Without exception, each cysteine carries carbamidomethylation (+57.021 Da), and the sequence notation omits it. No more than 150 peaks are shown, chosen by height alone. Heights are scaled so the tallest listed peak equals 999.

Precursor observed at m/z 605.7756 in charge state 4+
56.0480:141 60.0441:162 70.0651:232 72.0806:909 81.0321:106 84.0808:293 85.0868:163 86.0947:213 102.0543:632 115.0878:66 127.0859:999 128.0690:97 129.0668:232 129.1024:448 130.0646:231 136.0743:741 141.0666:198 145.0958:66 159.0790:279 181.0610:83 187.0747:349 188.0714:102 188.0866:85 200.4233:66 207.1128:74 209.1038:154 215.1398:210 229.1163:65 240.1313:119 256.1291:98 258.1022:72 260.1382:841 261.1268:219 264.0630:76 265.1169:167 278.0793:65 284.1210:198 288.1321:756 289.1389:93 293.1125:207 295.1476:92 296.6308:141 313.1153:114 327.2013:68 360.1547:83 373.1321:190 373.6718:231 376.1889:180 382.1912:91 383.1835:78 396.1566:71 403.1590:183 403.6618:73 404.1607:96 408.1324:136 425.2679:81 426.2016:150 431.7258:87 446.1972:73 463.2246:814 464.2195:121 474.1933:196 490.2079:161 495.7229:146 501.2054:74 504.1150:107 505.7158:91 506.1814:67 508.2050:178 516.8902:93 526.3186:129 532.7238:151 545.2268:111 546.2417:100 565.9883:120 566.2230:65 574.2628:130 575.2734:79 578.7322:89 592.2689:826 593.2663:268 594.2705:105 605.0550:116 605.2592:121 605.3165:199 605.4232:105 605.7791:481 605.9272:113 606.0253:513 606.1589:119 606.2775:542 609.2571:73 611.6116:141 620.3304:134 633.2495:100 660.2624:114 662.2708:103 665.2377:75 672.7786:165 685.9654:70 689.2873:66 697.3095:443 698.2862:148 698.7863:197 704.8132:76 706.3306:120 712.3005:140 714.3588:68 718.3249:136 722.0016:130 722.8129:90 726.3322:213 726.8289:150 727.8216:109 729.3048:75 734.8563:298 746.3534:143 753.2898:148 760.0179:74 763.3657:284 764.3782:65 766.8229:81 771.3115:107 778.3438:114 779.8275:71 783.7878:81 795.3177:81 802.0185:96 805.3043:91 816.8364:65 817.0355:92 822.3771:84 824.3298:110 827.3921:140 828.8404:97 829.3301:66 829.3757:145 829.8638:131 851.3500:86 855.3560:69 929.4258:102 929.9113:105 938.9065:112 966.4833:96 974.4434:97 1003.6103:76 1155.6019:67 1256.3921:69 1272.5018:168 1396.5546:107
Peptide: TWDAADYEGEKEYVK[+43.0058]ESNSR
Posterior probability: 0.90
Mods: carbamylation on K15 | Theoretical neutral mass: 2419.0564 Da | Bond coverage: 13 of 19 | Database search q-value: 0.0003 | Protein's organism: Haloferax mediterranei | Residues the ladder does not order: T1-W2, Y7-E8, E10-E12, N18-R20
Assignments: y3 +NSR at 376.1889, y4 +S at 463.2246, y5 +E at 592.2689, y5^2+ at 296.6308, y6 +K[+43.0058] at 763.3657, y6^2+ at 382.1912, y7^2+ +V at 431.7258, y11^2+ at 706.3306, y12^2+ +G at 734.8563, b2 +TW at 288.1321, b3 +D at 403.1590, b4 +A at 474.1933, b5 +A at 545.2268, b6 +D at 660.2624, b12^2+ at 698.2862, b13^2+ +Y at 779.8275, y4-NH3 at 446.1972, y5-H2O at 574.2628, y6-NH3 at 746.3534, y6-NH3^2+ at 373.6718, y12-NH3^2+ at 726.3322, y15-H2O^2+ at 929.4258, y15-NH3^2+ at 929.9113, b7-H2O at 805.3043, b12-H2O^2+ at 689.2873, b13-NH3^2+ at 771.3115, a2 at 260.1382, int DAAD at 373.1321, S immonium at 60.0441, V immonium at 72.0806, K-NH3 immonium at 84.0808, E immonium at 102.0543, Y immonium at 136.0743, b3 isotope at 404.1607, b12^2+ isotope at 698.7863, y12-NH3^2+ isotope at 726.8289

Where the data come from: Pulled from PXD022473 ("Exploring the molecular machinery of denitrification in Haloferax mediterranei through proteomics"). The sample material stems from Haloferax mediterranei ATCC 33500. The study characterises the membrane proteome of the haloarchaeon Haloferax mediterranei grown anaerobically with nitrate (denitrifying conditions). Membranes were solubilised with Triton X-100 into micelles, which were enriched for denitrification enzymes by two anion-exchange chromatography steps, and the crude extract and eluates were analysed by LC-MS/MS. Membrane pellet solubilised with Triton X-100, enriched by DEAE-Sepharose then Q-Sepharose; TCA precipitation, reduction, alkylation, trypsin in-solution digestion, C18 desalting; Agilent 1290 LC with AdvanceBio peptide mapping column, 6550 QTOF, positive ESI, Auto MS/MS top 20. Sample details: strain: R-4 (ATCC 33500); material: membrane fraction (detergent micelles); genotype: wild type; treatment: anaerobic with 50 mM nitrate (denitrifying); time: 6 days anaerobic incubation; medium: 20% salt water with 0.5% yeast extract; extract: Triton X-100 solubilised membrane proteins; method: reversed-phase peptide LC, positive ESI QTOF, Auto MS/MS. The digestion used trypsin. Fragmentation by CID.